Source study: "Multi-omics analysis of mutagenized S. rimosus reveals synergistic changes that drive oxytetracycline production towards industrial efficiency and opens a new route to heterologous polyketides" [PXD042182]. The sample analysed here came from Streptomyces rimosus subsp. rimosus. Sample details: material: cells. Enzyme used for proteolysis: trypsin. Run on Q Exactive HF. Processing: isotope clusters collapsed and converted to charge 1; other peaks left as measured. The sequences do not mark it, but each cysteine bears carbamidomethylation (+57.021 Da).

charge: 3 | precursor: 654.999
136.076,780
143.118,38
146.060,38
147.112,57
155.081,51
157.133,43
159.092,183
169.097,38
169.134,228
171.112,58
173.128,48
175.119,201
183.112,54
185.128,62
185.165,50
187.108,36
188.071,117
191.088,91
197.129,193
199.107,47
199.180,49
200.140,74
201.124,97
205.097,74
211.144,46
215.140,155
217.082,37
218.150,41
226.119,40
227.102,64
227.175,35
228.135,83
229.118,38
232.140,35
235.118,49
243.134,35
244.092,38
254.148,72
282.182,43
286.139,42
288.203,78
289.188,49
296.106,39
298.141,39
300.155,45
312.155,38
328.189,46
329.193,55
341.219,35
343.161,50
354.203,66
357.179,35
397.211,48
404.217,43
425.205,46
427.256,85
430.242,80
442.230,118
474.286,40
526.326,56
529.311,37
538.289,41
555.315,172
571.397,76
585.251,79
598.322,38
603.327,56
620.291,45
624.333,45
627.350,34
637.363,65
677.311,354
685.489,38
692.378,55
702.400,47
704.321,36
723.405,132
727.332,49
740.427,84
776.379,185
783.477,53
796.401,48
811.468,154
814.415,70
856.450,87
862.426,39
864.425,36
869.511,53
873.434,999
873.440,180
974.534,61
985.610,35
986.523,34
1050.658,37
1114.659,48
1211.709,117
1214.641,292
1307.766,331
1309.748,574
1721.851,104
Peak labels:
m/z 873.434: y9
m/z 136.076: immonium Y
m/z 677.311: y7
m/z 776.379: y8
m/z 555.315: b5
m/z 442.230: b4
m/z 201.124: y2-NH3
m/z 427.256: internal VDVL
m/z 228.135: b2
m/z 585.251: internal PVGSED
m/z 200.140: a2
m/z 254.148: internal PVG
m/z 814.415: b7
m/z 637.363: b6-NH3
m/z 147.112: y1
m/z 343.161: b3
m/z 289.188: y3
m/z 796.401: b7-H2O
m/z 425.205: b4-NH3
m/z 328.189: internal DVL
m/z 620.291: y6
m/z 404.217: y4
m/z 218.150: y2
m/z 538.289: b5-NH3
m/z 986.523: y10
Top candidate: QVDVLVCYLPVGSEDAAK (confident)
Modifications: only the fixed ones | Chemical formula: C86H139N21O29S | Share of listed intensity explained: 39% | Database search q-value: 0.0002 | Source protein: Inositol-3-phosphate synthase (ino1, A0ABY3Z214) | Position in protein: 126-143 | Species: Streptomyces rimosus | Measured neutral mass: 1961.975 Da | Residues the ladder does not order: Q1-V2, V6-C7, S13-E14